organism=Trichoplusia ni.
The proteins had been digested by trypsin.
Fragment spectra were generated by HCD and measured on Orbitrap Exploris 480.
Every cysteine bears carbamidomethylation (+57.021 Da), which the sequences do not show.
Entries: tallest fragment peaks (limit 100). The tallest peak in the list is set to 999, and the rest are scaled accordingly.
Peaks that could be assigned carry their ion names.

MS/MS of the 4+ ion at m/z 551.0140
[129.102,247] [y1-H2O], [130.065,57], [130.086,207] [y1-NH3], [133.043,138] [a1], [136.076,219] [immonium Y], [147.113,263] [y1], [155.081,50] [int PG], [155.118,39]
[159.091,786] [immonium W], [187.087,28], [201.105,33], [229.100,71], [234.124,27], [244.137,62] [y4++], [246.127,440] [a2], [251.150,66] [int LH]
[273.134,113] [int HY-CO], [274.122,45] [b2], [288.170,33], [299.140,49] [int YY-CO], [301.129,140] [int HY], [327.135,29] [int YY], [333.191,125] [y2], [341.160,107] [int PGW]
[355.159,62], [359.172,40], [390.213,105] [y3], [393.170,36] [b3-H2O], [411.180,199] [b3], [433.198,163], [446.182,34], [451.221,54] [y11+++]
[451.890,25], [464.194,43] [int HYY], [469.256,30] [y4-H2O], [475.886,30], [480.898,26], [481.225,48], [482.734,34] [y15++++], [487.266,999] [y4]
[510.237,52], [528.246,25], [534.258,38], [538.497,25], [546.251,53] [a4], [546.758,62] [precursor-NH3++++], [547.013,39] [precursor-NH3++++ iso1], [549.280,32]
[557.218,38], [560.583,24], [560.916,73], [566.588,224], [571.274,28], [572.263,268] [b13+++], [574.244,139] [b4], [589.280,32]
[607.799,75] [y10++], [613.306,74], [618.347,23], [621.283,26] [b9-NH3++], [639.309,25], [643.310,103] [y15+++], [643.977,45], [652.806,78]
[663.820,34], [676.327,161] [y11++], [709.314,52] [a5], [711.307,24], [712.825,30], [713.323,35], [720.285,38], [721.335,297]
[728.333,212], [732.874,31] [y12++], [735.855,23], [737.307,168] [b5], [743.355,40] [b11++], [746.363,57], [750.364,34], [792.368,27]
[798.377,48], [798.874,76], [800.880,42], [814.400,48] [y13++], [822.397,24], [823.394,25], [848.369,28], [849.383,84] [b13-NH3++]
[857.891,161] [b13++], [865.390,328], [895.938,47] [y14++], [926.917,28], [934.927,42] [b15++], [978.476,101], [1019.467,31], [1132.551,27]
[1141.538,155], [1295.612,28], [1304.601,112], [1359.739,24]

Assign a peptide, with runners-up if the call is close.
CLHYYIHDRLNNDPGWK
Estimated confidence: very strong, 99%